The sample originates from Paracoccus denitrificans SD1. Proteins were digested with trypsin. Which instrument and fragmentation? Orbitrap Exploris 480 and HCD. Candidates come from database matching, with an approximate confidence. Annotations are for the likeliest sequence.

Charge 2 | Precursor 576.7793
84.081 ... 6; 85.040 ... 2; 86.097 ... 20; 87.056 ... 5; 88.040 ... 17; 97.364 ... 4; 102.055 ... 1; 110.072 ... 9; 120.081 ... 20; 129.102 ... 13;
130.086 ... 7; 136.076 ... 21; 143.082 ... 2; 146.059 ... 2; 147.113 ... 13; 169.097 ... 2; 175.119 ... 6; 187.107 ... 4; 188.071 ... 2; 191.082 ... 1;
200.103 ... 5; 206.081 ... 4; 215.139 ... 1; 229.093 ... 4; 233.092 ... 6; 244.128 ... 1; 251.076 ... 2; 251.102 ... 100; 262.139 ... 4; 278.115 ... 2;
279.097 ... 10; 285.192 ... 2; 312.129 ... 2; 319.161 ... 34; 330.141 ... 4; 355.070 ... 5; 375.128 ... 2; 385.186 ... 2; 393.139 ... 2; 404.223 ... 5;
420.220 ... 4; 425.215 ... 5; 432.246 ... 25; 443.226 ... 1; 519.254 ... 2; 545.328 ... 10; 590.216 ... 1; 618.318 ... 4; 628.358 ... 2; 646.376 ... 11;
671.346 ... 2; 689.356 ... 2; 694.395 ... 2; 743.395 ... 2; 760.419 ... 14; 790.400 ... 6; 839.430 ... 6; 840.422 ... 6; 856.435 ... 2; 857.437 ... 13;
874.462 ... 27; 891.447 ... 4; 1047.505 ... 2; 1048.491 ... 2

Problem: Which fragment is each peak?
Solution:
* 147.113 = y1 +K
* 262.139 = y2 +D
* 319.161 = y3 +G
* 432.246 = y4 +I
* 545.328 = y5 +I
* 646.376 = y6 +T
* 760.419 = y7 +N
* 874.462 = y8 +N
* 279.097 = b2 +DY
* 393.139 = b3 +N
* 129.102 = y1-18
* 130.086 = y1-17
* 244.128 = y2-18
* 743.395 = y7-17
* 857.437 = y8-17
* 375.128 = b3-18
* 590.216 = b5-18
* 88.040 = a1
* 251.102 = a2
* 215.139 = internal TI
* 229.093 = internal NN
* 278.115 = internal YN
* 312.129 = internal NNT-18
* 330.141 = internal NNT
* 443.226 = internal NNTI
* 84.081 = imm K-17
* 86.097 = imm L/I
* 87.056 = imm N
* 136.076 = imm Y

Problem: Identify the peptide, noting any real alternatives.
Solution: DYNNTIIGDK (near certain)